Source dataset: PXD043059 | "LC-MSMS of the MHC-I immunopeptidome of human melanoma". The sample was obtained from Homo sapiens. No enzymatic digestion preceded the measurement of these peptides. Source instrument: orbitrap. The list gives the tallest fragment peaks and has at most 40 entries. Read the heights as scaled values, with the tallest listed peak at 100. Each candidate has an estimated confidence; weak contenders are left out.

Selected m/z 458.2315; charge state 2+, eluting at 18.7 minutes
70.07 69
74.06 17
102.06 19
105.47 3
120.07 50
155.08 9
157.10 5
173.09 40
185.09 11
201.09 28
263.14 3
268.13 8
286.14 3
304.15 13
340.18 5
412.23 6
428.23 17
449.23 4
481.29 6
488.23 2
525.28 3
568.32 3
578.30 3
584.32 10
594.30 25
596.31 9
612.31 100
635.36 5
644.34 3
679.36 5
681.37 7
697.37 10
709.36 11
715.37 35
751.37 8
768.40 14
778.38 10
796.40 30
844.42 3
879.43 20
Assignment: AEARPSPST (confident, 99%)
Mods: none
Precursor error: +2.9 ppm
Matched intensity: 87%
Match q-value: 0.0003
From protein: NHS-like protein 1 (NHSL1, Q5SYE7)
Species: Homo sapiens
Order not shown by the fragments: none
Identified fragments: 70.07 [imm. P], 74.06 [imm. T], 102.06 [y1-H2O], 120.07 [y1], 157.10 [internal PS-CO], 173.09 [a2], 185.09 [internal PS], 201.09 [b2], 263.14 [b5++], 286.14 [y3-H2O], 304.15 [y3], 412.23 [internal ARPS], 428.23 [b4], 449.23 [prec-H2O++], 488.23 [y5], 525.28 [b5], 584.32 [a6], 594.30 [b6-H2O], 612.31 [b6], 644.34 [y6], 681.37 [a7], 697.37 [y7-H2O], 709.36 [b7], 715.37 [y7], 768.40 [a8], 778.38 [b8-H2O], 796.40 [b8], 844.42 [y8]